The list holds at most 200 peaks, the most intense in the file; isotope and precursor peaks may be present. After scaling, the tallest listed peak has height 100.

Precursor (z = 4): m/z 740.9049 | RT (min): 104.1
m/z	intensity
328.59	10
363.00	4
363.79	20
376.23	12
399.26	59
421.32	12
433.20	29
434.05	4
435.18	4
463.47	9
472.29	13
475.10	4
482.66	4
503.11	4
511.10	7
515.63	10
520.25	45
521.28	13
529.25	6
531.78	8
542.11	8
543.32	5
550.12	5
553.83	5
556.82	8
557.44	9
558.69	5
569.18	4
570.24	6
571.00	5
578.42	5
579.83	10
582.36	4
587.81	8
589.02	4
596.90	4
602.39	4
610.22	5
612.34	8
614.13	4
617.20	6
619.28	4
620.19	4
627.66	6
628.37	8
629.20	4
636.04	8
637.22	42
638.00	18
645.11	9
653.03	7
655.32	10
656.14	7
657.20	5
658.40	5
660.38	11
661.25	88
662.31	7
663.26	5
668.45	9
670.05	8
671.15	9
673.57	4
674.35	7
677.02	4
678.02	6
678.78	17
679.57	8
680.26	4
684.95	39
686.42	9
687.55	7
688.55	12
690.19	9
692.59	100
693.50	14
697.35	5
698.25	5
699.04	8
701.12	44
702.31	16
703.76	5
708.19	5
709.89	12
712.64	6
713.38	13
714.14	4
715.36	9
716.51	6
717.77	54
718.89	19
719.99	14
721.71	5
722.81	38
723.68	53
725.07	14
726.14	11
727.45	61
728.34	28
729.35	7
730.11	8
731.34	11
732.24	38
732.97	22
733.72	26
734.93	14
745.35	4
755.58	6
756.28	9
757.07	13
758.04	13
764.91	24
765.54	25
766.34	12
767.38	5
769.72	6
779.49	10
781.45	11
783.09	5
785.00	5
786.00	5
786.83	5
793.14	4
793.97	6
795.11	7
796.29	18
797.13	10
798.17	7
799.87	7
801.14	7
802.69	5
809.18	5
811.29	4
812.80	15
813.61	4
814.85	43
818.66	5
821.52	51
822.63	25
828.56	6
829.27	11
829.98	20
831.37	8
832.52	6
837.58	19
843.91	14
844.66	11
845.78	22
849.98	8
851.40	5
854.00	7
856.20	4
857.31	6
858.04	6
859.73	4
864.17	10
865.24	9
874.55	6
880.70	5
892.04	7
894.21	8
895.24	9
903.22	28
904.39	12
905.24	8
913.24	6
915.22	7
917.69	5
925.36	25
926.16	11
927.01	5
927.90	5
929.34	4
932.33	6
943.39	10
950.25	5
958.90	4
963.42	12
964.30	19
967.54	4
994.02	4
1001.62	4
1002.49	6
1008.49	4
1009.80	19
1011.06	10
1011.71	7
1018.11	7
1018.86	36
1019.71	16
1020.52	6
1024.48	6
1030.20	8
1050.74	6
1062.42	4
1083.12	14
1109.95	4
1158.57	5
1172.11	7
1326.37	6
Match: (+229.16)-SPQLAAQPSTYLAVAEELENVSGK(+229.16) (prob. 0.85)
Mods: a TMT 6/10/11-plex tag on the N-terminus and a TMT 6/10/11-plex tag on K24
Molecular formula: C125[13C]8H216N30[15N]2O43
Precursor error: -0.1 ppm
Backbone bonds with an ion: 7 of 23
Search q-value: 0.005
Protein: Retinol dehydrogenase 13 (Rdh13, Q8CEE7)
Location: 263-286
Neutral mass: 2959.590 Da
Residues whose order the peaks leave open: S1-L4, P8-N20
Identified fragments:
- y1+, 376.23
- b6++, 399.26
- y2+, 433.20
- y2+ isotope, 434.05
- y3+, 520.25
- y3+ isotope, 521.28
- y4+, 619.28
- b4-H2O+, 637.22
- b4+, 655.32
- y5-H2O+, 715.36
- b13++ or b6-H2O+, 779.49
- b7+, 925.36
- b7+ isotope, 926.16
- y17++, 1018.86

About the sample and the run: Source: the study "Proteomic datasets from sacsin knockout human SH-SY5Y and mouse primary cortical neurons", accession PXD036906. Biological source: Mus musculus. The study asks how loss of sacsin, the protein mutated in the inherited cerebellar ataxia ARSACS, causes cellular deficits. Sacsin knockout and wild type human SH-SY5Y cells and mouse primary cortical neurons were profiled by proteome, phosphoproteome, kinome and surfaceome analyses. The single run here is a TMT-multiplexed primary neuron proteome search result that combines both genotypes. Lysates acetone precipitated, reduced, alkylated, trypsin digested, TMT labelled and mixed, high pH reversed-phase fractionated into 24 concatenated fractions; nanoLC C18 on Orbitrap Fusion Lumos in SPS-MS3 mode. Proteins were digested with trypsin. For these spectra the fragmentation method was CID. Fragment masses are of low resolution, good to about 0.5 m/z.